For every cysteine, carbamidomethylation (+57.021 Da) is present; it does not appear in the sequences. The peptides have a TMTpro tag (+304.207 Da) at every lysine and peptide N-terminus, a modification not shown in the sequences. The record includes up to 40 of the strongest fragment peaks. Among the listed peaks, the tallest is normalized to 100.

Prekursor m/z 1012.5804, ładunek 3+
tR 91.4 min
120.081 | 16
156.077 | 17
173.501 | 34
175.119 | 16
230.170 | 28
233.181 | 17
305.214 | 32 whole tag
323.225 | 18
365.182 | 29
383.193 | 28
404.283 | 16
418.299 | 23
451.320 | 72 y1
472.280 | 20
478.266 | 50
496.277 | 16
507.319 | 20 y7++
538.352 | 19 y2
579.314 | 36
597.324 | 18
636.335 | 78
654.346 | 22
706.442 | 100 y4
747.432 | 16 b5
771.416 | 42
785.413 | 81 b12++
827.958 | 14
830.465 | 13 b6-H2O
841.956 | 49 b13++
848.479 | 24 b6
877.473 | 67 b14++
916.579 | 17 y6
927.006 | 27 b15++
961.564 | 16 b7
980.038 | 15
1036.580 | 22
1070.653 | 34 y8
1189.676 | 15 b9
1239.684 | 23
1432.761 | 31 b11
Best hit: NGSALTILDQDHIAVLGPPLPASK
Confidence: 0.99
Other possibilities: none in contention
Modified residues: only the fixed ones
Molecular formula: C124[13C]14H229N31[15N]4O40
Monoisotopic mass: 3034.7312 Da
Precursor mass error: -3.9 ppm
Explained intensity: 52%
Bond coverage: 15 of 23
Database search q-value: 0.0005
Measured neutral mass: 3034.719 Da
Order taken from the database: N1-L5, L8-D9, Q10-D11, P19-L20, P21-A22

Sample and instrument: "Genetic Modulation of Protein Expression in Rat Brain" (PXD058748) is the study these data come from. Organism: Rattus norvegicus. The sample: material: whole brain. Protein cleavage by trypsin. Instrument: Orbitrap Fusion; fragmentation: HCD.